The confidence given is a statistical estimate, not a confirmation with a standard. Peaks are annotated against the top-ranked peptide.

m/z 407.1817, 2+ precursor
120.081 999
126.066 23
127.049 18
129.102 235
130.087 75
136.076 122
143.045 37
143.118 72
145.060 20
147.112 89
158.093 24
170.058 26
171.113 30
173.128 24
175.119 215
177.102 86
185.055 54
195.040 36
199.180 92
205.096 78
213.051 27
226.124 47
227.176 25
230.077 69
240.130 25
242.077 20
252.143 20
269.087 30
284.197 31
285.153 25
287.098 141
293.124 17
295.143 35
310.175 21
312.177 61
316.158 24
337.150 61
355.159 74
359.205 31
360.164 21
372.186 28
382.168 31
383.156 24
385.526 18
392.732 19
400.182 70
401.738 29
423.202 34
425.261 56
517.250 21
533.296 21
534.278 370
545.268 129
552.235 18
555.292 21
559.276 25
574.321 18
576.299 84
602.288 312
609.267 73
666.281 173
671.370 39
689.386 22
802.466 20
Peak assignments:
175.119 y1 +R
423.202 y3 +TM[Oxidation]
552.235 y4 +E
609.267 y5 +G
666.281 y6 +G
205.096 b2 +FG
158.093 y1-NH3
359.205 y3-CH4SO
545.268 y5-CH4SO
602.288 y6-CH4SO
177.102 a2
120.081 immonium F
Likeliest peptide: FGGETM[Oxidation]R (prob. 99%)
Modifications: oxidation on M6
Molecular formula: C33H52N10O12S
Calculated monoisotopic mass: 812.3487 Da
Error: +0.2 ppm
Bond coverage: 5 of 6
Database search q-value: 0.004
Protein: Photosystem II CP43 reaction center protein (psbC, P56778)
Location: 351-357
Measured neutral mass: 812.349 Da

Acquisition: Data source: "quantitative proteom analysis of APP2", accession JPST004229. The sample is from Arabidopsis thaliana. Protease for the digest: trypsin. Tandem mass spectra were obtained on Orbitrap Exploris 480 by means of HCD fragmentation.